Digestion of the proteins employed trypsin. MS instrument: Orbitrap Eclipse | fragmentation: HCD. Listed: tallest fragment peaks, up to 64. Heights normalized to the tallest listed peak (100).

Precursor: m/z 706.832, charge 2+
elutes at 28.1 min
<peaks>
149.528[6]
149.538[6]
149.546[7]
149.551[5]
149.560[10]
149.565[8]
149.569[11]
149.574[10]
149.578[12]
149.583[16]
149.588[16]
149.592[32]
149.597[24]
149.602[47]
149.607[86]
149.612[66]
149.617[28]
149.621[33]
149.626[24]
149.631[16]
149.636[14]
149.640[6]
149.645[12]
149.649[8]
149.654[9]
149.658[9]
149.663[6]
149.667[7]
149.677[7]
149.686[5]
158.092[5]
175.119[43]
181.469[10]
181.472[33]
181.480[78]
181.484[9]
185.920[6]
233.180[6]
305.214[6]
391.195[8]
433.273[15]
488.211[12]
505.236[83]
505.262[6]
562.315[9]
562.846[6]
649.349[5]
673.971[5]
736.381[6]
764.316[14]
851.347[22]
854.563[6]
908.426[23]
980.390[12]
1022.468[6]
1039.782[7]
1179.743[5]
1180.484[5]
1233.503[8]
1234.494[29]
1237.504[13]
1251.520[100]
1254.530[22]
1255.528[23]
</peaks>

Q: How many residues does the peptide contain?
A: Length: 10 residues.

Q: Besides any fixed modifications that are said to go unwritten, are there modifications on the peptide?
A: Yes, the peptide bears a TMTpro tag on the N-terminus.

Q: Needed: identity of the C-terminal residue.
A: R (arginine).

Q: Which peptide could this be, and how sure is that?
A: [TMTpro]-QESSGDNSER (almost certain, 99%)

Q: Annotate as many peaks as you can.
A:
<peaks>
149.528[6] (unknown)
149.538[6] (unknown)
149.546[7] (unknown)
149.551[5] (unknown)
149.560[10] (unknown)
149.565[8] (unknown)
149.569[11] (unknown)
149.574[10] (unknown)
149.578[12] (unknown)
149.583[16] (unknown)
149.588[16] (unknown)
149.592[32] (unknown)
149.597[24] (unknown)
149.602[47] (unknown)
149.607[86] (unknown)
149.612[66] (unknown)
149.617[28] (unknown)
149.621[33] (unknown)
149.626[24] (unknown)
149.631[16] (unknown)
149.636[14] (unknown)
149.640[6] (unknown)
149.645[12] (unknown)
149.649[8] (unknown)
149.654[9] (unknown)
149.658[9] (unknown)
149.663[6] (unknown)
149.667[7] (unknown)
149.677[7] (unknown)
149.686[5] (unknown)
158.092[5] (y1-NH3)
175.119[43] (y1)
181.469[10] (unknown)
181.472[33] (unknown)
181.480[78] (unknown)
181.484[9] (unknown)
185.920[6] (unknown)
233.180[6] (unknown)
305.214[6] (whole tag)
391.195[8] (y3)
433.273[15] (b1)
488.211[12] (y4-NH3)
505.236[83] (y4)
505.262[6] (unknown)
562.315[9] (b2)
562.846[6] (unknown)
649.349[5] (b3)
673.971[5] (unknown)
736.381[6] (b4)
764.316[14] (y7)
851.347[22] (y8)
854.563[6] (unknown)
908.426[23] (b6)
980.390[12] (y9)
1022.468[6] (b7)
1039.782[7] (unknown)
1179.743[5] (unknown)
1180.484[5] (unknown)
1233.503[8] (unknown)
1234.494[29] (unknown)
1237.504[13] (unknown)
1251.520[100] (unknown)
1254.530[22] (unknown)
1255.528[23] (unknown)
</peaks>

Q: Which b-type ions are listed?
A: b1, b2, b3, b4, b6 and b7.